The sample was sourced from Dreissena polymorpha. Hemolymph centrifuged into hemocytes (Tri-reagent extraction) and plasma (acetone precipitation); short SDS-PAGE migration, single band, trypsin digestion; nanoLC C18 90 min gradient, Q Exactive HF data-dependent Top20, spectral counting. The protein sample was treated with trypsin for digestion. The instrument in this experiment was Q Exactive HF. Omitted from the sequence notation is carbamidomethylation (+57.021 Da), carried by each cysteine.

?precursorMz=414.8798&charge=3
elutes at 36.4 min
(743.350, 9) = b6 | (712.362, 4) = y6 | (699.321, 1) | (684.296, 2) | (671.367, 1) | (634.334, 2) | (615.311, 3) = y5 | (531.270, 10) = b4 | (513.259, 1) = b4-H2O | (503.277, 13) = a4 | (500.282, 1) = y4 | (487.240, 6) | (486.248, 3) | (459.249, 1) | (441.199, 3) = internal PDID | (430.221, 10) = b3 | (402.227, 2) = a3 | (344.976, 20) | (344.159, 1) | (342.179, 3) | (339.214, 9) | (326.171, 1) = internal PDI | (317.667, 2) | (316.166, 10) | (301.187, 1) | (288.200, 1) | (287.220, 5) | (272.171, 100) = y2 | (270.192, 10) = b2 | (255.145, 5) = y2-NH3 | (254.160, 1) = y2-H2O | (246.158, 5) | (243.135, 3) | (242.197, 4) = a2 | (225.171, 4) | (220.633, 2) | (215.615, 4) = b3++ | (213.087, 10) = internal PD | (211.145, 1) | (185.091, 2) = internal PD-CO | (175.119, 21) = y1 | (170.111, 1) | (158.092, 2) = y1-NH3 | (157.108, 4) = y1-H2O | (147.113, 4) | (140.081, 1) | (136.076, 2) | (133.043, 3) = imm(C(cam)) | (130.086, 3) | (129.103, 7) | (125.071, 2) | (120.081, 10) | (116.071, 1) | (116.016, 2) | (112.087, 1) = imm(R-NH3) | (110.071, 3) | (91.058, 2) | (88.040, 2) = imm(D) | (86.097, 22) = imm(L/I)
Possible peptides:
1) RICTPDIDPR [confident, 99%]
Modified residues: only the fixed ones; Formula: C51H87N17O17S; Intensity explained: 67%; Bond coverage: 7 of 9; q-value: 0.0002; Protein: Reelin (DPMN_004902, A0A9D4RW06); Neutral mass: 1241.618 Da; Stretches of unproven order: R1-I2, I7-D8